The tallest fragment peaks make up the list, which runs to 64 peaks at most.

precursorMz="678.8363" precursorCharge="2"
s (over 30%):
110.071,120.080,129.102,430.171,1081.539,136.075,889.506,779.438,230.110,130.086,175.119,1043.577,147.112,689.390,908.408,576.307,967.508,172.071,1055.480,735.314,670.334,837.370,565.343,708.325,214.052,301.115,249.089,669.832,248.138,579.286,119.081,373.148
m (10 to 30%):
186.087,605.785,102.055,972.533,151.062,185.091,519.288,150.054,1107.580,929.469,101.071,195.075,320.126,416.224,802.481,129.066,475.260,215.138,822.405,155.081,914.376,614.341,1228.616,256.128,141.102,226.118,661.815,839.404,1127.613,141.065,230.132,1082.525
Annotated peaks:
y1 +K	147.112
y4 +VYR	565.343
y6 +VD	779.438
y8 +GM	967.508
y9 +N	1081.539
y10 +F	1228.616
b10²⁺	605.785
y1-H2O	129.102
y1-NH3	130.086
b3-NH3	373.148
b4-NH3	430.171
a1	101.071
a2	248.138
parent-H2O²⁺	669.832
F immonium	120.080
Y immonium	136.075
parent-H2O²⁺+i	670.334
Peptide call: QFNGMVDVYRK [99%]
Modified residues: none
Molecular formula: C60H93N17O17S
Calculated mass: 1355.6656 Da
Precursor mass error: -5.6 ppm
Matched intensity: 38%
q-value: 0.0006
Neutral mass: 1355.658 Da
Likely interfering peptide: NGEFAEEYSGPR [z=2] - b2 172.071, y1 175.119, b3 301.115, y4 416.224, y5 579.286, y6 708.325, y7 837.370, y8 908.408, y9 1055.480

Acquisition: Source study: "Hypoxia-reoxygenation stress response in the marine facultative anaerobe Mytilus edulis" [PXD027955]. The sample was sourced from Mytilus edulis. The sample: material: digestive gland mitochondria; extract: phosphoprotein enrichment; treatment: hypoxia-reoxygenation (10 min anoxia, 15 min reoxygenation). The proteins were cleaved with trypsin. The data come from Q Exactive.